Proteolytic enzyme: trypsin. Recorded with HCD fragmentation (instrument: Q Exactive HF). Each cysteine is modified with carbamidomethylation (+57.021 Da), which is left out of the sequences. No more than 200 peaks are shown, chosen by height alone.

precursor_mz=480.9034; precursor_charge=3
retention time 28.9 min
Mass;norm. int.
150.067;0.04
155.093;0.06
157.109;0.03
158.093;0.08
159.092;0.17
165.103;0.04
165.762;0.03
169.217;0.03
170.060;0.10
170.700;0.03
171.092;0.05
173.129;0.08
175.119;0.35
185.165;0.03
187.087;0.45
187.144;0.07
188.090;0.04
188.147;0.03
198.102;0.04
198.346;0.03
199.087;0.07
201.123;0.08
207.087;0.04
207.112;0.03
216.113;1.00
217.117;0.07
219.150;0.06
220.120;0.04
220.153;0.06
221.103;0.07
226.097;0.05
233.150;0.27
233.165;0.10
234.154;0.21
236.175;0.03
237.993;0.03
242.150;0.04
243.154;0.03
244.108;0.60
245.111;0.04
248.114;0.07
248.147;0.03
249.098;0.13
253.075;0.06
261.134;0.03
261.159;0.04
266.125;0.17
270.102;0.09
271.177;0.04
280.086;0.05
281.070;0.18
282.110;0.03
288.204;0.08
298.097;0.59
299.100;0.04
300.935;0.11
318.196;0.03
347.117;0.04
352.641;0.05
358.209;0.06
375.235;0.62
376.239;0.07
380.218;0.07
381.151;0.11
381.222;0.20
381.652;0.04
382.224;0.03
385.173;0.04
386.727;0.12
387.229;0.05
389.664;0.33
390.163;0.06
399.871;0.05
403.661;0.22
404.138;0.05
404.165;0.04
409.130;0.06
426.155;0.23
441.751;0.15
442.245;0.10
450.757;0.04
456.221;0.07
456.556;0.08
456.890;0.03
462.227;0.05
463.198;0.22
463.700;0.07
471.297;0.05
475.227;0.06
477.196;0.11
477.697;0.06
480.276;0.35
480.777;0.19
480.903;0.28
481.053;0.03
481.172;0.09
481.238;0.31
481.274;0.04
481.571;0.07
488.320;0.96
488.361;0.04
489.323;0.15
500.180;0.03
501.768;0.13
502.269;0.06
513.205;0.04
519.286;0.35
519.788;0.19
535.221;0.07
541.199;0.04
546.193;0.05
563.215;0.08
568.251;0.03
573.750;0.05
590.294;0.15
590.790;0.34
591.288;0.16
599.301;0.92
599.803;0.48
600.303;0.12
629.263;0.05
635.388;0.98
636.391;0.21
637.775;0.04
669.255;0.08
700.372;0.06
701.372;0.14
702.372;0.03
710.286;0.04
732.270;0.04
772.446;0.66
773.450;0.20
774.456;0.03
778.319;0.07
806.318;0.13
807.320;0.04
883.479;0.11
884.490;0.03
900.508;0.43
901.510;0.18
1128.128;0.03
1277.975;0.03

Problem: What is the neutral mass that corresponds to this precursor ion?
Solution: Subtract 1.00728 from the m/z and multiply the result by 3: 1439.688 Da.

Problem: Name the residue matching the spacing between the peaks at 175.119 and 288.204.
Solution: Delta = 113.085; match: leucine or isoleucine (L/I) (residue mass 113.084).

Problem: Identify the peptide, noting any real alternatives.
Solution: GWCHQHFLSLR
ID confidence: 0.99

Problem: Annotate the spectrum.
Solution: 175.119: y_1+ | 288.204: y_2+ | 375.235: y_3+ | 488.320: y_4+ | 635.388: y_5+ | 318.196: y_5++ | 772.446: y_6+ | 386.727: y_6++ | 900.508: y_7+ | 450.757: y_7++ | 519.286: y_8++ | 599.301: y_9++ | 399.871: y_9+++ | 244.108: b_2+ | 404.138: b_3+ | 541.199: b_4+ | 669.255: b_5+ | 806.318: b_6+ | 403.661: b_6++ | 477.196: b_7++ | 157.109: y_1-H2O+ | 158.093: y_1-NH3+ | 271.177: y_2-NH3+ | 358.209: y_3-NH3+ | 471.297: y_4-NH3+ | 883.479: y_7-NH3+ | 441.751: y_7-H2O++ | 442.245: y_7-NH3++ | 590.294: y_9-H2O++ | 590.790: y_9-NH3++ | 226.097: b_2-H2O+ | 568.251: b_9-H2O++ | 216.113: a_2+ | 513.205: a_4+ | 778.319: a_6+ | 475.227: parent-NH3+++ | 480.903: parent+++ | 173.129: int(LS-CO) | 201.123: int(LS) | 233.165: int(FL-CO) | 261.159: int(FL) | 266.125: int(HQ) | 270.102: int(CH-CO) | 298.097: int(CH) | 347.117: int(WC) | 426.155: int(CHQ) | 563.215: int(CHQH) | 159.092: imm. W | 217.117: a_2+ M+1 | 245.111: b_2+ M+1 | 299.100: int(CH) M+1 | 376.239: y_3+ M+1 | 387.229: y_6++ M+1 | 404.165: b_6++ M+1 | 477.697: b_7++ M+1 | 481.238: parent+++ M+1 | 481.571: parent+++ M+2 | 489.323: y_4+ M+1 | 519.788: y_8++ M+1 | 591.288: y_9-NH3++ M+1 | 599.803: y_9++ M+1 | 600.303: y_9++ M+2 | 636.391: y_5+ M+1 | 773.450: y_6+ M+1 | 774.456: y_6+ M+2 | 807.320: b_6+ M+1 | 884.490: y_7-NH3+ M+1 | 901.510: y_7+ M+1